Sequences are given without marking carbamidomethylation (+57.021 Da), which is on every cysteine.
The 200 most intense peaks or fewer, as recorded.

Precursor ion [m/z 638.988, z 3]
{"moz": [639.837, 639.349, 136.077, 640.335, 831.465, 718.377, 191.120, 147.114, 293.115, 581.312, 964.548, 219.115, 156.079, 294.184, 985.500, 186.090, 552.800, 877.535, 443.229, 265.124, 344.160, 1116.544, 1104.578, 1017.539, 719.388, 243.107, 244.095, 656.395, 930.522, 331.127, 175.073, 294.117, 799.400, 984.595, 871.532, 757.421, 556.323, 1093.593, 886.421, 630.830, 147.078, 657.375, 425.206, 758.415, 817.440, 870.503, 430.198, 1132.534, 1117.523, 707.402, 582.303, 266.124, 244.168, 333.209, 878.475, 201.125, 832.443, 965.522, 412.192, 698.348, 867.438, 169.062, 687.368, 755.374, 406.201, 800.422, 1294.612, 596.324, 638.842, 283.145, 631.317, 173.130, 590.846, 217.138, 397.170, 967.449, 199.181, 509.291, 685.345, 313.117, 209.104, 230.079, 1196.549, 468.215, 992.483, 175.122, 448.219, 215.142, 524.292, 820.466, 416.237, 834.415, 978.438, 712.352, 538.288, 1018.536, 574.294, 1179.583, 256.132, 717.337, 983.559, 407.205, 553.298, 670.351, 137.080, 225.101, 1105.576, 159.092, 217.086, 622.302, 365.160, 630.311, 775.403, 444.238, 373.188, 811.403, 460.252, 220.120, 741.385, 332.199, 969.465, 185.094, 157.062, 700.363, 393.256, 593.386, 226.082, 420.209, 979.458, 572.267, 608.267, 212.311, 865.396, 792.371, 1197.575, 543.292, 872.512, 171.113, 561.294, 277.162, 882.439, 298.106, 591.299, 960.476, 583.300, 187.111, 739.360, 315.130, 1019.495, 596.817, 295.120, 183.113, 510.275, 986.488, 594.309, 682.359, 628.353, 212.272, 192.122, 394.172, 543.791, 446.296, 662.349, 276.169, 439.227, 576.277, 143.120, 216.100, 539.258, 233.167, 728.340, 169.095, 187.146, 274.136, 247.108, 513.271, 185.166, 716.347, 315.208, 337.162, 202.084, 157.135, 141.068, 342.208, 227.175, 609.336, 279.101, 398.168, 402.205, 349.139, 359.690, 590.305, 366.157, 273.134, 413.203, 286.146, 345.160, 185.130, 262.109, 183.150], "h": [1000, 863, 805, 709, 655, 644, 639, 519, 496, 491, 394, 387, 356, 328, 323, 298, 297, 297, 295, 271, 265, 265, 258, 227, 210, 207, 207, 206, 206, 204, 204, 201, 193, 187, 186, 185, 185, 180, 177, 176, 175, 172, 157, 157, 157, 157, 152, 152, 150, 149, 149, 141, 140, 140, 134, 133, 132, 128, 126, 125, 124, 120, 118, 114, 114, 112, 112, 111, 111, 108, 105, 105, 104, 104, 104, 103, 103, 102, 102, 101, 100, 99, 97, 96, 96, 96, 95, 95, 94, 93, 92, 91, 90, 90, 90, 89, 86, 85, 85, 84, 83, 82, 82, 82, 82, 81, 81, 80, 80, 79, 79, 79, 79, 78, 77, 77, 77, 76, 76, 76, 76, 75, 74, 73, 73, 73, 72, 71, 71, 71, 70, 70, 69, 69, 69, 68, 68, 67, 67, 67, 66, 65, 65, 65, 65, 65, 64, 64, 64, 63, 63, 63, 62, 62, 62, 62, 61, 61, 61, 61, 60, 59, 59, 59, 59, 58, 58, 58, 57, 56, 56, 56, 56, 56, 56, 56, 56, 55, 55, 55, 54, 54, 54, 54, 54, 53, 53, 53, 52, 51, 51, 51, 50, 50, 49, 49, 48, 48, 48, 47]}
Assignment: AFLMQHAPANDYLVTSH - 0.95
Chemical formula: C86H127N23O25S | Calculated mass: 1913.9094 Da | Share of listed intensity explained: 15% | Backbone bonds with an ion: 9 of 16 | Protein: Lon protease homolog, mitochondrial (LONP1, P36776) | Position in protein: 823-839 | Protein's organism: Homo sapiens | Neutral mass: 1913.942 Da | Order not shown by the fragments: A1-F2, M4-Q5, H6-A7, A9-N10, D11-L13, T15-S16
Peak annotations: 136.08 = imm Y, 137.08 = imm Y isotope, 156.08 = y1, 191.12 = a2, 192.12 = a2 isotope, 219.12 = b2, 220.12 = b2 isotope, 225.10 = y2-H2O, 283.15 = int. PAN, 332.20 = b3, 344.16 = y3, 345.16 = y3 isotope, 397.17 = int. MQH, 398.17 = int. PAND, 443.23 = y4, 591.30 = b5, 728.34 = b13-NH3(2+), 792.37 = y14(2+), 799.40 = b7, 834.42 = y7, 1019.50 = y9, 1116.54 = y10

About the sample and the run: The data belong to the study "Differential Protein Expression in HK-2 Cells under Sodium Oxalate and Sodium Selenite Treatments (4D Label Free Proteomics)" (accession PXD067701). organism=Homo sapiens. Protease: trypsin. MS instrument: Q Exactive | fragmentation: HCD.